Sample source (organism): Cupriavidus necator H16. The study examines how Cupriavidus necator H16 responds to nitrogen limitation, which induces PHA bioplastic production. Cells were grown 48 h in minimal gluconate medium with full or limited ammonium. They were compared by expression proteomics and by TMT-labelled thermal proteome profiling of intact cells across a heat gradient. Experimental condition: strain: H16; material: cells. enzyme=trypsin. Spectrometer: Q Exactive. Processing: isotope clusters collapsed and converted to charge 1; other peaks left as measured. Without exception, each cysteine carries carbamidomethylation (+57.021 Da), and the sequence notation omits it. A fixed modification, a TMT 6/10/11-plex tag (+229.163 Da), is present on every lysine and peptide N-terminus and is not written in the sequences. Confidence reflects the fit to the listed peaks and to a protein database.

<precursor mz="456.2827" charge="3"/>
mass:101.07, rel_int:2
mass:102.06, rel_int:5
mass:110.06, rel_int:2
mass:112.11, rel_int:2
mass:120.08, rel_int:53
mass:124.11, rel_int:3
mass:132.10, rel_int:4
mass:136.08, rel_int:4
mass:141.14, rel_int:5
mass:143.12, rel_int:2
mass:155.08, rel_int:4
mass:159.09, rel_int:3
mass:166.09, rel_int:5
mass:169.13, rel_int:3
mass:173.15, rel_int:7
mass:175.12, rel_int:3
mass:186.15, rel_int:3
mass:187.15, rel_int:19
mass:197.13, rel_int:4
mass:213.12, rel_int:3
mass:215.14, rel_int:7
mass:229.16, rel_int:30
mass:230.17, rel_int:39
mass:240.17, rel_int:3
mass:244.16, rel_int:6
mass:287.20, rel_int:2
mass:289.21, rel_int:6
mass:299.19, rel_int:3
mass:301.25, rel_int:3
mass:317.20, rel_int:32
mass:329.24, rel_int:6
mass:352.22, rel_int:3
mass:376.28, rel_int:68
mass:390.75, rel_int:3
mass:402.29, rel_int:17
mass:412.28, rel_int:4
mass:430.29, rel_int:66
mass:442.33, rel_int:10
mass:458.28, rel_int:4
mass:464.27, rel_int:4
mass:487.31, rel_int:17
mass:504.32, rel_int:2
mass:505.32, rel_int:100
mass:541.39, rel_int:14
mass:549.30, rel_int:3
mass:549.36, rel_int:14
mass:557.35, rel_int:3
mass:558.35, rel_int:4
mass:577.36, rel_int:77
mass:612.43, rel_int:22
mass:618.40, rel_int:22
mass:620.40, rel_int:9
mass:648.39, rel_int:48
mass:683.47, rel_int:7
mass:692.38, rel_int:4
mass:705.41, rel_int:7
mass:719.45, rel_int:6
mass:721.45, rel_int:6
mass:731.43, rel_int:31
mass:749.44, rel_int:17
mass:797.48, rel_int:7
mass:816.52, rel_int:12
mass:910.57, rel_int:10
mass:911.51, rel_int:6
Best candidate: SIFATLEK
Est. probability: 99%
PTMs: only the fixed ones; Molecular formula: C58[13C]8H109N11[15N]2O17; Calculated mass: 1365.8273 Da; Precursor error: -0.8 ppm; Intensity explained: 75%; Bond coverage: 7 of 7; Taxon: Cupriavidus necator; Neutral mass: 1365.826 Da
Peak identities:
102.06 → imm. E
120.08 → imm. F
187.15 → int. TL-CO
197.13 → int. TL-H2O
215.14 → int. TL
230.17 → whole tag
244.16 → y2-H2O(2+)
289.21 → a1
317.20 → b1
376.28 → y1
402.29 → a2
412.28 → b2-H2O
430.29 → b2
487.31 → y2-H2O
505.32 → y2
549.36 → a3
577.36 → b3
618.40 → y3
620.40 → a4
648.39 → b4
719.45 → y4
721.45 → a5
731.43 → b5-H2O
749.44 → b5